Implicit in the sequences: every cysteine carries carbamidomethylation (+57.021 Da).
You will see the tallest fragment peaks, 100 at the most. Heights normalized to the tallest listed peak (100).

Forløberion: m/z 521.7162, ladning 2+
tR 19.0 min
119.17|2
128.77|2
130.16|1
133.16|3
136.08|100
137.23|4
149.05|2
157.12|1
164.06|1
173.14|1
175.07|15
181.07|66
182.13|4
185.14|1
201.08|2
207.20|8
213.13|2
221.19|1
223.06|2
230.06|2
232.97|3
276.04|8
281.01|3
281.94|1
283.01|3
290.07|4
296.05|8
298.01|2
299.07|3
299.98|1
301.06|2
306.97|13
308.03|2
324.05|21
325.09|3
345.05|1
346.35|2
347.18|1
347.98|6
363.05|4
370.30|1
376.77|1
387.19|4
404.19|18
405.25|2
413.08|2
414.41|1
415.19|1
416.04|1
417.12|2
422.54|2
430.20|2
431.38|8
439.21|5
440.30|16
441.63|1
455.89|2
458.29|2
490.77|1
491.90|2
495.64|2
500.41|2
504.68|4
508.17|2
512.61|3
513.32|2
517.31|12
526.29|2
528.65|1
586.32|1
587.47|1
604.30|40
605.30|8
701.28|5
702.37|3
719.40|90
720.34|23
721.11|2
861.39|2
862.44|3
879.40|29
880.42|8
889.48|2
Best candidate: YCDSINDR
Certainty: high
Mods: only the fixed ones
Chemical formula: C41H63N13O17S
Theoretical neutral mass: 1041.4186 Da
Matched intensity: 51%
Bond coverage: 7 of 7
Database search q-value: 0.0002
From protein: Bacterioferritin (bfr, A0A1S1P7U4)
Observed mass: 1041.418 Da
Residues whose order the peaks leave open: none
Matched peaks:
m/z 175.07: y1
m/z 290.07: y2
m/z 404.19: y3
m/z 517.31: y4
m/z 604.30: y5
m/z 719.40: y6
m/z 879.40: y7
m/z 440.30: y7(2+)
m/z 324.05: b2
m/z 439.21: b3
m/z 387.19: y3-NH3
m/z 701.28: y6-H2O
m/z 861.39: y7-H2O
m/z 431.38: y7-H2O(2+)
m/z 508.17: b4-H2O
m/z 296.05: a2
m/z 405.25: y3 M+1
m/z 605.30: y5 M+1
m/z 720.34: y6 M+1
m/z 880.42: y7 M+1

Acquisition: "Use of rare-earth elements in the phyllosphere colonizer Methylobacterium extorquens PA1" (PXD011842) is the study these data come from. The sample material stems from Methylorubrum extorquens PA1. Recorded for this sample: strain: PA1; material: bacterial cells. The protease here was trypsin. Data were collected with HCD fragmentation on Orbitrap Fusion. The fragment scans are low resolution (about ±0.5 m/z).